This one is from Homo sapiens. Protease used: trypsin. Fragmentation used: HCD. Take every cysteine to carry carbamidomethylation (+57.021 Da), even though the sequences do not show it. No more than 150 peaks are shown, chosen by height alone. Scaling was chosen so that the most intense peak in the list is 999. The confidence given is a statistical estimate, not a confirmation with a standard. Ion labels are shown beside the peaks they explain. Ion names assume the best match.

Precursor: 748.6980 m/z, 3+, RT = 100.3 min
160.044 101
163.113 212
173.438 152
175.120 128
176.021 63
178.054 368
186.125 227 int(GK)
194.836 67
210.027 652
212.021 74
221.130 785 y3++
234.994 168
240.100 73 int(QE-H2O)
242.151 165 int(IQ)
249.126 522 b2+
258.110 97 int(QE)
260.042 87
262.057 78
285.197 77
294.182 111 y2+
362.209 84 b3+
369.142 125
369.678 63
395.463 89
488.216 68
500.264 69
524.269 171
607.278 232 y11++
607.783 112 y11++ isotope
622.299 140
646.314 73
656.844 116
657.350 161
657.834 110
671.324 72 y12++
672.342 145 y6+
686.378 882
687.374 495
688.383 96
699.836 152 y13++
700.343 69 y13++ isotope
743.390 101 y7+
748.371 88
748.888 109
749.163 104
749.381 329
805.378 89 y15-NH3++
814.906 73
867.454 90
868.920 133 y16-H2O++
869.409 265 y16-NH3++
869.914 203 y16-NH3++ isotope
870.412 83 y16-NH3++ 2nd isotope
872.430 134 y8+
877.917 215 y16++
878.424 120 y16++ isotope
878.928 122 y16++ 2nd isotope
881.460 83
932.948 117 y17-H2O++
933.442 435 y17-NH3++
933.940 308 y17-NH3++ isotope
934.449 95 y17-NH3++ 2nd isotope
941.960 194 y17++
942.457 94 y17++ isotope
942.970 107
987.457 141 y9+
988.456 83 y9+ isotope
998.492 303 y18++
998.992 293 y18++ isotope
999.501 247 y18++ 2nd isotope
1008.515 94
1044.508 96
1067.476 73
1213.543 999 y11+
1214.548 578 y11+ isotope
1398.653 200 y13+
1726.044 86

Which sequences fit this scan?
1. TFIQQEVGKPEDEASGSFFK 99%

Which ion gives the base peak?
It is y11+ at m/z 1213.543: the last 11 residues (PEDEASGSFFK), charge 1+.

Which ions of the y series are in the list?
y2, y3, y6, y7, y8, y9, y11, y12, y13, y16, y17 and y18.